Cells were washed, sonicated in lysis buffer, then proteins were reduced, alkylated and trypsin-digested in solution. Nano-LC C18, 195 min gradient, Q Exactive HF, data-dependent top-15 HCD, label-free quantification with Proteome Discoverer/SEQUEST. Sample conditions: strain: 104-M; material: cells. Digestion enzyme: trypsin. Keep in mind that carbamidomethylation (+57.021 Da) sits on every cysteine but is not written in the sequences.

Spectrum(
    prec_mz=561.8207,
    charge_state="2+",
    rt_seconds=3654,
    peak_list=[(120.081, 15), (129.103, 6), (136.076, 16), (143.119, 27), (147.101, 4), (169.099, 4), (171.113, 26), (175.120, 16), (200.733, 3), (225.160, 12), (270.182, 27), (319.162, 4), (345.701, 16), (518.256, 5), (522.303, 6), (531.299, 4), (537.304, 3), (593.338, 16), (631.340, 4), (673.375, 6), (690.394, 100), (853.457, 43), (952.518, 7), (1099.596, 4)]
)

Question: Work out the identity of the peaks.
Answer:
immonium F	120.081
immonium Y	136.076
a2	143.119
internal-PA	169.099
b2	171.113
y1	175.120
b3	270.182
y6++	345.701
y4	522.303
y5	593.338
y6-NH3	673.375
y6	690.394
y7	853.457
y8	952.518

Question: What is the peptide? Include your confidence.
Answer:
1. GLVYPAFLSR (confidence 0.99)

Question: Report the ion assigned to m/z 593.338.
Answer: The identity of the m/z 593.338 peak is y5: the last 5 residues (AFLSR), charge 1+.

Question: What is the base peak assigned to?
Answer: At m/z 690.394: y6, corresponding to the last 6 residues (PAFLSR), charge 1+.

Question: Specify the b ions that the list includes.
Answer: b2 and b3.

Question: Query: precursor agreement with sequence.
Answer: theoretical_mz=561.8189; error=+3.1 ppm.